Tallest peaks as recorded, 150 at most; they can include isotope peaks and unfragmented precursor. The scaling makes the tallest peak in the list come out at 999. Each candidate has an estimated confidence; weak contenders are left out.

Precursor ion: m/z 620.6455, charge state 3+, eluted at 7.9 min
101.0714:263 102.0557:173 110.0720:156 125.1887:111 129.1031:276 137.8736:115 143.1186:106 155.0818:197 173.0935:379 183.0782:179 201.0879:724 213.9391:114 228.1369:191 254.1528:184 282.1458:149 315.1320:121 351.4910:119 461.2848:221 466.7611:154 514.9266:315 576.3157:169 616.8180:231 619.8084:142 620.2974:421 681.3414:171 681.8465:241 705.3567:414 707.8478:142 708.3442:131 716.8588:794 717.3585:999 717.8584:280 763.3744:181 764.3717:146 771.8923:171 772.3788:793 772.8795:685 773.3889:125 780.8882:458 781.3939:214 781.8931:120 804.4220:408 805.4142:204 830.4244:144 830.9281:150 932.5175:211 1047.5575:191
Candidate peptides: {"EAVQAENADKVEDASRK": "99%"}
PTMs: none
Molecular formula: C75H126N24O31
Calculated mass: 1858.9021 Da
Intensity explained: 79%
Bonds covered: 11 of 16
Protein's organism: Saccharomyces cerevisiae
Measured neutral mass: 1858.915 Da
Order not fixed by the main ion series: E1-A2, N7-A8, A14-K17
Peak annotations:
* 717.3585 = y13^2 13C
* 716.8588 = y13^2
* 772.3788 = y14-17^2
* 201.0879 = b2
* 772.8795 = y14-17^2 13C
* 780.8882 = y14^2
* 705.3567 = y6
* 804.4220 = y7
* 173.0935 = a2
* 717.8584 = y13^2 13C2
* 129.1031 = y1-18
* 101.0714 = immonium Q
* 681.8465 = y12^2 13C
* 616.8180 = y11^2
* 461.2848 = y4
* 781.3939 = y14^2 13C
* 932.5175 = y8
* 228.1369 = internal-VQ
* 1047.5575 = y9
* 183.0782 = b2-18
* 102.0557 = a1
* 771.8923 = y14-18^2
* 681.3414 = y12^2
* 576.3157 = y5
* 466.7611 = y8^2
* 830.9281 = y15^2 13C
* 282.1458 = b3-18
* 830.4244 = y15^2
* 707.8478 = y13-18^2
* 708.3442 = y13-18^2 13C
* 315.1320 = internal-AEN
* 781.8931 = y14^2 13C2

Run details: Taxon: Saccharomyces cerevisiae. Conditions of this sample: material: mitochondria; genotype: fmp40 deletion; method: Orbitrap Exploris 480, DDA positive mode. Proteins were proteolysed with trypsin. Frag. method: HCD.